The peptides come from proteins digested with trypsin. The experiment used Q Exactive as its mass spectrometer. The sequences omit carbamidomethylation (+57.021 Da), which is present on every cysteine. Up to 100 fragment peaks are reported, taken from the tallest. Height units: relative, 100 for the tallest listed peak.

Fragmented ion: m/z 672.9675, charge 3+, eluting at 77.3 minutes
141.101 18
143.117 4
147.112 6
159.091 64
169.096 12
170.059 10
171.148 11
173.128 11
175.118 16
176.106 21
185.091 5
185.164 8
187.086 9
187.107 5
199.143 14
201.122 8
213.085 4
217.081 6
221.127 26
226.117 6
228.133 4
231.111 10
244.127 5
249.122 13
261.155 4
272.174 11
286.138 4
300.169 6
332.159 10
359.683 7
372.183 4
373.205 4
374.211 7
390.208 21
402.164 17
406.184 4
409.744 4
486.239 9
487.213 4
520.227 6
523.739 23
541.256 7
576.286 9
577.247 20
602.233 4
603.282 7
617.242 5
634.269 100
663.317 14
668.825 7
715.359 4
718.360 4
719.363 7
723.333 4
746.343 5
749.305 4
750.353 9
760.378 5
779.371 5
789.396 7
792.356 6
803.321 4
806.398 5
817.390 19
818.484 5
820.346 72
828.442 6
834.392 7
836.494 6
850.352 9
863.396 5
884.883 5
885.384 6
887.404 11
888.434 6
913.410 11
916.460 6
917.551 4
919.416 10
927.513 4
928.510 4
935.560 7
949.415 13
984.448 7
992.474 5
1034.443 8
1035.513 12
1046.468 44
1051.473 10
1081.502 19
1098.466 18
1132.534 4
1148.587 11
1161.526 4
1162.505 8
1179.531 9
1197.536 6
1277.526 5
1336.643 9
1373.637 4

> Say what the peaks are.
175.118 -> y1, 406.184 -> y3, 520.227 -> y4, 577.247 -> y5, 634.269 -> y6, 820.346 -> y7, 919.416 -> y8, 1034.443 -> y9, 1162.505 -> y10, 1277.526 -> y11, 884.883 -> y15^2, 249.122 -> b2, 1098.466 -> b9, 1197.536 -> b10, 617.242 -> y6-NH3, 803.321 -> y7-NH3, 402.164 -> y7-NH3^2, 231.111 -> b2-H2O, 332.159 -> b3-H2O, 723.333 -> b6-NH3, 1179.531 -> b10-H2O, 221.127 -> a2, 244.127 -> DK internal, 372.183 -> KDQ internal, 487.213 -> DKDQ internal, 159.091 -> imm. W, 885.384 -> y15^2 M+1

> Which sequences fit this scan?
* FTTFDKDQDVWGGNCAR	almost certain, 99%

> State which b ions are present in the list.
b2, b9 and b10.

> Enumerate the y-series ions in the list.
y1, y3, y4, y5, y6, y7, y8, y9, y10, y11 and y15.